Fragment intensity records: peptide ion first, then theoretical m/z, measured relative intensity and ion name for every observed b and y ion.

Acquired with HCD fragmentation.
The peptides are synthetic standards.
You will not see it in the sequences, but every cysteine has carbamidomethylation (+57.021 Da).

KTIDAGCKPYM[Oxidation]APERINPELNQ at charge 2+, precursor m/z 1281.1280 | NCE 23
1052.501 = 100 <y18++>
874.445 = 43 <b8>
1151.072 = 35 <b20++>
1208.093 = 31 <b21++>
458.261 = 29 <b4>
1217.080 = 26 <y21++>
1094.530 = 23 <b19++>
600.299 = 20 <y5>
1110.015 = 11 <y19++>
746.350 = 10 <b7>
714.342 = 8 <y6>
714.351 = 8 <y12++>
1209.622 = 8 <y10>
983.527 = 7 <y8>
981.482 = 7 <b17++>
1166.557 = 6 <y20++>
1134.561 = 5 <b10>
529.298 = 5 <b5>

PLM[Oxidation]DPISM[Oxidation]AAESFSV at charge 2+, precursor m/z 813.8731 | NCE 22
683.343 = 100 <b6>
205.118 = 91 <y2>
1188.527 = 81 <b11>
1059.485 = 63 <b10>
1275.560 = 50 <b12>
988.448 = 44 <b9>
917.411 = 35 <b8>
352.187 = 32 <y3>
944.403 = 29 <y9>
473.206 = 29 <b4>
439.219 = 28 <y4>
770.375 = 23 <b7>
568.261 = 20 <y5>
1422.628 = 16 <b13>
710.336 = 15 <y7>
639.298 = 11 <y6>
358.180 = 10 <b3>
857.371 = 6 <y8>
570.259 = 6 <b5>
118.086 = 5 <y1>

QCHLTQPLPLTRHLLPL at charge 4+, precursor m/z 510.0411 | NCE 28
229.155 = 100 <y2>
433.203 = 12 <b7++>
768.346 = 11 <b6>
791.917 = 8 <b13++>
384.677 = 8 <b6++>
530.337 = 7 <y9++>
635.406 = 6 <y11++>
640.287 = 5 <b5>
1059.667 = 5 <y9>
489.745 = 4 <b8++>
528.281 = 4 <b13+++>
565.975 = 3 <b14+++>
132.102 = 3 <y1>
426.155 = 2 <b3>
320.647 = 2 <b5++>
342.239 = 2 <y3>
848.459 = 2 <b14++>
723.388 = 2 <b12++>
978.483 = 1 <b8>
645.337 = 1 <b11++>

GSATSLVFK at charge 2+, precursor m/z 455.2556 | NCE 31
694.413 = 100 <y6>
294.181 = 77 <y2>
593.366 = 71 <y5>
765.451 = 71 <y7>
145.061 = 38 <b2>
393.250 = 30 <y3>
147.113 = 24 <y1>
506.334 = 18 <y4>
317.146 = 5 <b4>
383.229 = 4 <y7++>
347.710 = 4 <y6++>
216.098 = 3 <b3>
852.483 = 1 <y8>

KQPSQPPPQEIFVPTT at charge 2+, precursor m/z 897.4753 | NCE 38
318.166 = 100 <y3>
221.113 = 41 <y2>
569.304 = 30 <b5>
1117.564 = 21 <b10>
559.285 = 13 <b10++>
257.161 = 9 <b2>
666.357 = 8 <b6>
494.764 = 6 <b9++>
354.214 = 6 <b3>
417.234 = 6 <y4>
988.521 = 5 <b9>
763.410 = 5 <b7>
120.066 = 4 <y1>
1230.648 = 3 <b11>
430.735 = 2 <b8++>
615.828 = 2 <b11++>
441.246 = 2 <b4>

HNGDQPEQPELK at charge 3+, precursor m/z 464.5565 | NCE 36
424.158 = 100 <b4>
552.216 = 99 <b5>
486.292 = 86 <y4>
252.109 = 70 <b2>
260.197 = 61 <y2>
147.113 = 54 <y1>
743.393 = 14 <y6>
840.446 = 14 <y7>
389.239 = 12 <y3>
309.131 = 11 <b3>
420.727 = 4 <y7++>
778.311 = 4 <b7>